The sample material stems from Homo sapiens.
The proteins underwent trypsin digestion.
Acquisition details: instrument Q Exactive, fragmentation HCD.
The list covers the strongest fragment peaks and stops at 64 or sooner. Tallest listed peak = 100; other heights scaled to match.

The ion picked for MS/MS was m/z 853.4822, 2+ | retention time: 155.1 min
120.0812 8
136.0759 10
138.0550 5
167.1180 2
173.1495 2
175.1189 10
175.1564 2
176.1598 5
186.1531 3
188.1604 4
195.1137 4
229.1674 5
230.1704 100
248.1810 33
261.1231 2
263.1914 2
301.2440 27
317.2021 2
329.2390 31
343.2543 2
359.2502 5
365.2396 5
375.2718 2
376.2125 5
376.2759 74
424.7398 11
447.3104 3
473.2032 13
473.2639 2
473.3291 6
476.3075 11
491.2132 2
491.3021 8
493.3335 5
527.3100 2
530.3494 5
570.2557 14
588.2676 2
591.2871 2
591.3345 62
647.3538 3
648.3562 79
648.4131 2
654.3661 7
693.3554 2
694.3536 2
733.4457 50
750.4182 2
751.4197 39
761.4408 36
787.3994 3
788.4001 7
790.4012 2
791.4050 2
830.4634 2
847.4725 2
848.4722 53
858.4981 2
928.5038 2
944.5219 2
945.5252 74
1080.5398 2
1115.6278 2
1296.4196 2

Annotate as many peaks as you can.
imm. F at 120.08 | imm. Y at 136.08 | internal PP-CO at 167.12 | internal PP at 195.11 | intact tag at 230.17 | internal PY at 261.12 | a1 at 301.24 | b1 at 329.24 | y1-NH3 at 359.25 | y1 at 376.28 | y5^2+ at 424.74 | internal PPYD at 473.20 | y6^2+ at 473.26 | b2 at 476.31 | y2 at 491.30 | internal PPPYD at 570.26 | b3 at 591.33 | b4 at 648.36 | y3 at 654.37 | a5 at 733.45 | y4 at 751.42 | b5 at 761.44 | y5-H2O at 830.46 | y5 at 848.47 | b6 at 858.50 | y6-NH3 at 928.50 | y6 at 945.53 | y8 at 1115.63

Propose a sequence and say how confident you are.
[TMT6plex]-VFDGIPPPYDK[TMT6plex]
Confidence in the match: 99%

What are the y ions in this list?
y1, y2, y3, y4, y5, y6 and y8.

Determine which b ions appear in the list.
b1, b2, b3, b4, b5 and b6.

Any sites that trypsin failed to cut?
Missed cleavages: none.